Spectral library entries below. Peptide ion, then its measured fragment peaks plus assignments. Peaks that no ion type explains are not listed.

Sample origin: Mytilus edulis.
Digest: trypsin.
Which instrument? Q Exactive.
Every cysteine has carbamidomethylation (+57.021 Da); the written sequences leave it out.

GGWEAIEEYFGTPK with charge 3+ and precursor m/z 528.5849
Ion at 120.081, int. 50 = imm. F
Ion at 129.102, int. 15 = y1-H2O
Ion at 130.086, int. 4 = y1-NH3
Ion at 136.076, int. 88 = imm. Y
Ion at 147.113, int. 17 = y1
Ion at 157.134, int. 15 = internal-AI-CO
Ion at 159.079, int. 4 = internal-GT
Ion at 159.092, int. 82 = imm. W
Ion at 185.129, int. 5 = internal-AI
Ion at 201.087, int. 4 = internal-EA
Ion at 205.098, int. 4 = internal-FG
Ion at 215.141, int. 4 = internal-IE-CO
Ion at 226.156, int. 23 = y2-H2O
Ion at 231.098, int. 4 = internal-EE-CO
Ion at 241.083, int. 4 = internal-EE-H2O
Ion at 243.133, int. 4 = internal-IE
Ion at 244.110, int. 10 = internal-GW
Ion at 244.166, int. 100 = y2
Ion at 259.093, int. 6 = internal-EE
Ion at 275.157, int. 2 = y5(2+)
Ion at 283.144, int. 13 = internal-YF-CO
Ion at 288.134, int. 5 = internal-WE-CO
Ion at 301.130, int. 18 = b3
Ion at 311.139, int. 3 = internal-YF
Ion at 316.129, int. 13 = internal-WE
Ion at 345.213, int. 12 = y3
Ion at 373.149, int. 3 = internal-GWE
Ion at 384.224, int. 58 = y4-H2O
Ion at 387.166, int. 15 = internal-WEA
Ion at 402.236, int. 26 = y4
Ion at 412.161, int. 6 = b4-H2O
Ion at 430.173, int. 12 = b4
Ion at 443.214, int. 4 = internal-EAIE
Ion at 473.214, int. 14 = a5
Ion at 483.201, int. 4 = b5-H2O
Ion at 501.210, int. 24 = b5
Ion at 531.292, int. 17 = y5-H2O
Ion at 549.303, int. 54 = y5
Ion at 614.295, int. 6 = b6
Ion at 712.368, int. 25 = y6
Ion at 743.336, int. 4 = b7
Ion at 823.398, int. 4 = y7-H2O
Ion at 841.407, int. 20 = y7
Ion at 952.446, int. 6 = y8-H2O
Ion at 970.453, int. 17 = y8
Match confidence: 99%

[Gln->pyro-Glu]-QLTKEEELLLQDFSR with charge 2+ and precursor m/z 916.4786
Ion at 158.092, int. 2 = y1-NH3
Ion at 175.118, int. 15 = y1
Ion at 197.128, int. 3 = a2
Ion at 212.139, int. 12 = internal-TK-H2O
Ion at 215.137, int. 2 = internal-LT
Ion at 230.149, int. 27 = internal-TK
Ion at 241.080, int. 2 = internal-EE-H2O
Ion at 243.132, int. 3 = internal-EL
Ion at 245.124, int. 8 = y2-NH3
Ion at 259.091, int. 2 = internal-EE
Ion at 262.150, int. 4 = y2
Ion at 308.162, int. 3 = b3-H2O
Ion at 326.170, int. 4 = b3
Ion at 357.174, int. 2 = internal-LQD
Ion at 388.132, int. 4 = internal-EEE
Ion at 392.190, int. 2 = y3-NH3
Ion at 409.219, int. 48 = y3
Ion at 436.252, int. 7 = b4-H2O
Ion at 454.264, int. 4 = b4
Ion at 507.217, int. 3 = y4-NH3
Ion at 516.231, int. 3 = internal-KEEE
Ion at 524.243, int. 21 = y4
Ion at 555.315, int. 3 = a5
Ion at 565.297, int. 33 = b5-H2O
Ion at 583.307, int. 39 = b5
Ion at 635.276, int. 10 = y5-NH3
Ion at 652.304, int. 41 = y5
Ion at 684.356, int. 2 = a6
Ion at 694.339, int. 4 = b6-H2O
Ion at 712.352, int. 23 = b6
Ion at 753.890, int. 12 = y12(2+)
Ion at 754.388, int. 14 = y12(2+)+i
Ion at 765.387, int. 77 = y6
Ion at 804.420, int. 7 = y13(2+)
Ion at 823.378, int. 4 = b7-H2O
Ion at 841.390, int. 11 = b7
Ion at 878.473, int. 70 = y7
Ion at 907.470, int. 17 = p-H2O(2+)
Ion at 936.461, int. 22 = b8-H2O
Ion at 954.477, int. 13 = b8
Ion at 991.555, int. 62 = y8
Ion at 1049.550, int. 10 = b9-H2O
Ion at 1050.540, int. 4 = b9-NH3
Ion at 1067.551, int. 15 = b9
Ion at 1102.594, int. 3 = y9-H2O
Ion at 1103.582, int. 4 = y9-NH3
Ion at 1120.598, int. 63 = y9
Ion at 1231.623, int. 15 = y10-H2O
Ion at 1249.639, int. 100 = y10
Ion at 1361.670, int. 10 = y11-NH3
Ion at 1378.680, int. 94 = y11
Ion at 1506.783, int. 4 = y12
Match confidence: 99%

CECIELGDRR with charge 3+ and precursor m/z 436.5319
Ion at 102.055, int. 25 = imm. E
Ion at 112.087, int. 20 = imm. R-NH3
Ion at 133.043, int. 70 = a1
Ion at 158.091, int. 17 = y1-NH3
Ion at 166.113, int. 53 = y2(2+)
Ion at 175.118, int. 100 = y1
Ion at 262.085, int. 43 = a2
Ion at 272.070, int. 17 = b2-H2O
Ion at 290.079, int. 21 = b2
Ion at 308.678, int. 38 = y5(2+)
Ion at 314.193, int. 12 = y2-NH3
Ion at 331.219, int. 34 = y2
Ion at 364.194, int. 13 = y6-H2O(2+)
Ion at 373.201, int. 37 = y6(2+)
Ion at 385.153, int. 5 = internal-ECI-H2O
Ion at 403.164, int. 16 = internal-ECI
Ion at 429.742, int. 36 = y7(2+)
Ion at 486.242, int. 30 = y4-NH3
Ion at 501.245, int. 12 = y8-NH3(2+)
Ion at 509.757, int. 79 = y8(2+)
Ion at 565.273, int. 25 = y9-H2O(2+)
Ion at 574.278, int. 27 = y9(2+)
Ion at 599.327, int. 17 = y5-NH3
Ion at 727.378, int. 11 = y6-H2O
Ion at 728.367, int. 23 = y6-NH3
Match confidence: 99%